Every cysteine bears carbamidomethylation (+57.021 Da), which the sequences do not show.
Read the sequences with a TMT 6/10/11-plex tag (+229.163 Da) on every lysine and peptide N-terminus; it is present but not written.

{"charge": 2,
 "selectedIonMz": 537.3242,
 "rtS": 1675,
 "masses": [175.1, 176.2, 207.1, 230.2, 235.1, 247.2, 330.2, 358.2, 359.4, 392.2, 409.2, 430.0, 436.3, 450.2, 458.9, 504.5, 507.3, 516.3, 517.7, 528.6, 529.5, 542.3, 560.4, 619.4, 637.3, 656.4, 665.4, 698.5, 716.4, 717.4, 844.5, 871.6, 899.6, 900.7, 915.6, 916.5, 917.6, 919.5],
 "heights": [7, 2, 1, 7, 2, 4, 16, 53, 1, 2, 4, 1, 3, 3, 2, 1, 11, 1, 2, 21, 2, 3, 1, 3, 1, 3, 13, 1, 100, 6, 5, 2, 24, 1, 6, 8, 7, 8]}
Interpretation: QPPLPHR
Reliability: 90%
Modified residues: only the fixed ones
Calculated monoisotopic mass: 1072.6345 Da
Error: -0.6 ppm
Matched intensity: 75%
Bond coverage: 4 of 6
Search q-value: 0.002
Taxon: Homo sapiens
Peak identities:
y1: 175.1
a1: 330.2
b1: 358.2
b1 13C: 359.4
y3-NH3: 392.2
y3: 409.2
b6++: 450.2
precursor-H2O++: 528.6
y5: 619.4
b4: 665.4
y6: 716.4
y6 13C: 717.4
b6: 899.6
b6 13C: 900.7

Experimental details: Sample from Homo sapiens. Sample details: fraction: 17. Protein cleavage by trypsin. Which instrument and fragmentation? Orbitrap Fusion Lumos and CID. The fragment scans are low resolution (about ±0.5 m/z).